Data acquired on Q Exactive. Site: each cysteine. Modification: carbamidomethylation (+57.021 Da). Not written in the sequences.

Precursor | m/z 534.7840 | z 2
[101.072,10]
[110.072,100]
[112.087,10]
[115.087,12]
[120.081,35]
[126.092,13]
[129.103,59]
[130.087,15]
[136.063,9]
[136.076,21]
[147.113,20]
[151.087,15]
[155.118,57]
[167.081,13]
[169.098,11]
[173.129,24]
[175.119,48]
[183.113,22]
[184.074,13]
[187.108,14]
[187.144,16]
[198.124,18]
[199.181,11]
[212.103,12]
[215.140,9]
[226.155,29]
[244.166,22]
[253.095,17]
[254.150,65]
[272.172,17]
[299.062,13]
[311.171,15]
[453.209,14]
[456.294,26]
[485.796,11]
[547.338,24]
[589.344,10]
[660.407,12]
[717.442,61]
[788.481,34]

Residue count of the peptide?
9 residues.

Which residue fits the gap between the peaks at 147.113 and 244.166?
The two peaks differ by 97.053; this matches proline (P), residue mass 97.053.

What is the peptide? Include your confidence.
{"S[Phospho]LAGLFRPK": "confident, 99%"}

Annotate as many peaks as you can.
- y1, 147.113
- y2, 244.166
- y4, 547.338
- y6, 717.442
- y7, 788.481
- y1-H2O, 129.103
- y1-NH3, 130.087
- y2-H2O, 226.155
- b2-H3PO4, 183.113
- b3-H3PO4, 254.150
- b4-H3PO4, 311.171
- a2, 253.095
- precursor-H3PO4++, 485.796
- imm. R-NH3, 112.087
- imm. F, 120.081

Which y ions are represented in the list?
y1, y2, y4, y6 and y7.

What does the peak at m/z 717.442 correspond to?
m/z 717.442 corresponds to y6, i.e. the last 6 residues (GLFRPK), charge 1+.